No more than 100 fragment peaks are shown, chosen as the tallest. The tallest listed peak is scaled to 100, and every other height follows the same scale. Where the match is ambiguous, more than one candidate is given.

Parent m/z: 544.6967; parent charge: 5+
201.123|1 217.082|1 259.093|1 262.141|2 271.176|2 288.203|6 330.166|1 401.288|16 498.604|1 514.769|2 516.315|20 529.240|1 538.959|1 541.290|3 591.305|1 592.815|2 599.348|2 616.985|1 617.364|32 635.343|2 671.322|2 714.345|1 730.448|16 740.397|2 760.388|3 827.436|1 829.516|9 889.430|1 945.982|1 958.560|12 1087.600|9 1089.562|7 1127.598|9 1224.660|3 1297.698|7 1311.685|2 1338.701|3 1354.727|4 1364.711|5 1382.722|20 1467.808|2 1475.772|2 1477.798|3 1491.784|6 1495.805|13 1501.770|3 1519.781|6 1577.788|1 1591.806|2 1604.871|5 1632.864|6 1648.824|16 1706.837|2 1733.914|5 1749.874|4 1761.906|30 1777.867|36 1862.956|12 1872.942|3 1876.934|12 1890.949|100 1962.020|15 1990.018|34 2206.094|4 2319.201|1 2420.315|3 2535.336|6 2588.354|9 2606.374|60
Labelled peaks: 1890.949 b17, 2606.374 y23, 1990.018 b18, 617.364 y5, 1761.906 b16, 516.315 y4, 401.288 y3, 730.448 y6, 1962.020 a18, 1495.805 b14, 1862.956 a17, 958.560 y8, 829.516 y7, 2588.354 y23-H2O, 1087.600 y9, 1127.598 b10, 1297.698 b12, 288.203 y2, 1632.864 b15, 2535.336 y22, 1733.914 a16, 1604.871 a15, 1872.942 b17-H2O, 1477.798 b14-H2O, 1224.660 y10, 2420.315 y21, 541.290 precursor-NH3^5, 740.397 y13^2, 1467.808 a14, 262.141 b7^3, 599.348 y5-H2O, 271.176 y2-NH3, 514.769 b9^2, 945.982 b17^2, 259.093 EE internal, 217.082 TD internal, 330.166 ITD internal
Candidates, best first:
  IADRGDRPFVLGPTHEEVITDLIR: 99%
Mods: none
Formula: C120H195N35O37
Precursor mass error: +0.7 ppm
Explained intensity: 75%
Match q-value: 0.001
Observed mass: 2718.447 Da
Order not shown by the fragments: R4-R7, P8-F9, P13-T14, I23-R24

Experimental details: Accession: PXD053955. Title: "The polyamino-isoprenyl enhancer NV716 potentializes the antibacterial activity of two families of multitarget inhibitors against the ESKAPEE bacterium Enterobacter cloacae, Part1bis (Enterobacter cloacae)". Source organism: Enterobacter cloacae. Sample details: strain: ATCC 23355; material: cell lysate; extract: streptavidin enrichment of click-labelled proteins. The sample was digested using trypsin. Measured on Q Exactive Plus. Multiply charged fragments may be listed at their singly charged m/z, since the data were charge-deconvoluted.